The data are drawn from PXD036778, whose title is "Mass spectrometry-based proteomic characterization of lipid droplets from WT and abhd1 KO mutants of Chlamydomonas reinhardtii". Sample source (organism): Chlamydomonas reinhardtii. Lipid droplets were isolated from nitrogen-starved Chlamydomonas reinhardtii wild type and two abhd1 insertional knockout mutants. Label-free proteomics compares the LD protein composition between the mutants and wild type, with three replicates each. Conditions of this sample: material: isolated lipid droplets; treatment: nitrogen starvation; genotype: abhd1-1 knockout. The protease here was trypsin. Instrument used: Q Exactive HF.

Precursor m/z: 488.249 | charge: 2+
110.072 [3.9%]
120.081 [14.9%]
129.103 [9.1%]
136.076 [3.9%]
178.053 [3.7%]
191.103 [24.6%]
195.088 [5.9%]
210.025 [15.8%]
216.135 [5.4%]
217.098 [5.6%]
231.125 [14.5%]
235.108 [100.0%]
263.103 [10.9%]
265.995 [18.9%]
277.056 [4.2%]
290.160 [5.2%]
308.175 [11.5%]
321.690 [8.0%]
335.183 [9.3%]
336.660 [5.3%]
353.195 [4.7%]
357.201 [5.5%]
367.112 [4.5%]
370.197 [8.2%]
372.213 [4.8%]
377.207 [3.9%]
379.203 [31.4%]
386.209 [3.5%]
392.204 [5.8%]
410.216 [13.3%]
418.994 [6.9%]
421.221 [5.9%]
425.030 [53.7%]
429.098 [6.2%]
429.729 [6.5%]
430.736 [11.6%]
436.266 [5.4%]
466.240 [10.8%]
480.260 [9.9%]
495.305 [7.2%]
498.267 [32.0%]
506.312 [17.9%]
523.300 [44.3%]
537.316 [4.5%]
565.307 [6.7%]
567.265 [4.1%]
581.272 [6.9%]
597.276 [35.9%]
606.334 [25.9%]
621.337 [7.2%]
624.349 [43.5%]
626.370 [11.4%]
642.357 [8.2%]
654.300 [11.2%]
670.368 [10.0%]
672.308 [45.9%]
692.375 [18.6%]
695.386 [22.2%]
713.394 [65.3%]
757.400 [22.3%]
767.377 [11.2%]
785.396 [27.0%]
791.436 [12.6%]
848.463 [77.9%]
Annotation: 191.103 [y2], 498.267 [y5], 626.370 [y6], 713.394 [y7], 357.201 [y7 2+], 430.736 [y8 2+], 263.103 [b2], 672.308 [b6], 336.660 [b6 2+], 785.396 [b7], 480.260 [y5-H2O], 695.386 [y7-H2O], 597.276 [b5-H2O], 654.300 [b6-H2O], 235.108 [a2], 757.400 [a7], 195.088 [HG internal], 216.135 [SK internal], 308.175 [HGL internal], 335.183 [SKH-H2O internal], 353.195 [SKH internal], 410.216 [SKHG internal], 436.266 [KHGL internal], 110.072 [imm(H)], 120.081 [imm(F)]
Possible identities:
1) DFSKHGLTA, 0.99
Formula: C43H66N12O14
Calculated mass: 974.4821 Da
Explained intensity: 48%
Bonds covered: 6 of 8
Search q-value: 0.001
Measured neutral mass: 974.483 Da
Specificity: one end was not made by the enzyme